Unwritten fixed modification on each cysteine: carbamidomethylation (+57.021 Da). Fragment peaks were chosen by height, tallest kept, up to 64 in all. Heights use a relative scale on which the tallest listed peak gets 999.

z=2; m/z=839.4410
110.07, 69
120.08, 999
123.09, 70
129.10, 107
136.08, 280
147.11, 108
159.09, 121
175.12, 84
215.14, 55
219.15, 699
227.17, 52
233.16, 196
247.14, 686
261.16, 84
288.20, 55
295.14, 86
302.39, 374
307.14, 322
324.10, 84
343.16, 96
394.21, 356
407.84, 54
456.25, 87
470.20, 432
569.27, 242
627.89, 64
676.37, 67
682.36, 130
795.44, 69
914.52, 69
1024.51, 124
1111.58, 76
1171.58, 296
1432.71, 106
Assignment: VFFLFDNLLVYCK (secure)
Modifications: only the fixed ones; Molecular formula: C83H120N16O19S; Monoisotopic mass: 1676.8636 Da; Error: +2.3 ppm; Explained intensity: 81%; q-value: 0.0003
Annotation: 120.08 F immonium; 129.10 y1-H2O; 136.08 Y immonium; 147.11 y1; 219.15 a2; 227.17 int(LL); 233.16 int(FL-CO); 247.14 b2; 261.16 int(FL); 295.14 int(FF); 307.14 y2; 324.10 int(YC); 343.16 int(DNL); 394.21 b3; 456.25 int(DNLL); 470.20 y3; 569.27 y4; 682.36 y5; 795.44 y6; 1024.51 y8; 1171.58 y9

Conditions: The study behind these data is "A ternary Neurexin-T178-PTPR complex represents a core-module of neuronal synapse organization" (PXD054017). Organisms in this study: Mus musculus and Rattus norvegicus. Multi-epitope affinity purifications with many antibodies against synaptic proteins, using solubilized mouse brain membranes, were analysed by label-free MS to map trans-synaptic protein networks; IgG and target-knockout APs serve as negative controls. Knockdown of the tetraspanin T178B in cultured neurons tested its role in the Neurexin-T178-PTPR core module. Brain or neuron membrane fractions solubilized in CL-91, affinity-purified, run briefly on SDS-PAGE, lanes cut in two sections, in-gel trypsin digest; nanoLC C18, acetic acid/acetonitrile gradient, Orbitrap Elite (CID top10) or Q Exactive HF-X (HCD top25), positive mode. Cleavage enzyme: trypsin. MS2 fragmentation method: HCD.